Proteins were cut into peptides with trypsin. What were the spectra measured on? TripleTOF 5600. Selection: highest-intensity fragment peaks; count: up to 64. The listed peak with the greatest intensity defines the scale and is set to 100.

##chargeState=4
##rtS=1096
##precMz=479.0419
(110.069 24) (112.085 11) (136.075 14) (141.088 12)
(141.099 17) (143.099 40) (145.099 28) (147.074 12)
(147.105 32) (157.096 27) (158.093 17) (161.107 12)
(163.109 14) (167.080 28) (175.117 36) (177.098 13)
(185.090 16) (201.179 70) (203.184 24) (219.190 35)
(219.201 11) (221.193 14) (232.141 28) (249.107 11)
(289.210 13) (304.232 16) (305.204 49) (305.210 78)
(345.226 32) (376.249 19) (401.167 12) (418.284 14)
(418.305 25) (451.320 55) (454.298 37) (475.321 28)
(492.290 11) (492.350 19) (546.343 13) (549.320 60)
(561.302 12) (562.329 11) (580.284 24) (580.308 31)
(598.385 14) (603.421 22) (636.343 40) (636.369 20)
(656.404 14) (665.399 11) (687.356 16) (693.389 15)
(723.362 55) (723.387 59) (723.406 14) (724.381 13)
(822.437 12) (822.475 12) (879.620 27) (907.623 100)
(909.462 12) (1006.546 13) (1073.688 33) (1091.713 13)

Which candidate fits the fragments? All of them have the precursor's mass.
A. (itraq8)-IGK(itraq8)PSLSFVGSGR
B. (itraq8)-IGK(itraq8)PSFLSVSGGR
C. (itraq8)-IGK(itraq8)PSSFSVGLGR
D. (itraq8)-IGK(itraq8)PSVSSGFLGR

Answer: D
Counting the matched b and y ions gives 9 for A, 9 for B, 10 for C and 14 for D.

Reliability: confident
What each peak is: 175.117 y1, 232.141 y2, 345.226 y3, 492.290 y4, 549.320 y5, 636.343 y6, 723.387 y7, 822.437 y8, 909.462 y9, 1006.546 y10, 418.305 b1, 475.321 b2, 907.623 b3, 1091.713 b5, 158.093 y1-NH3, 1073.688 b5-H2O, 879.620 a3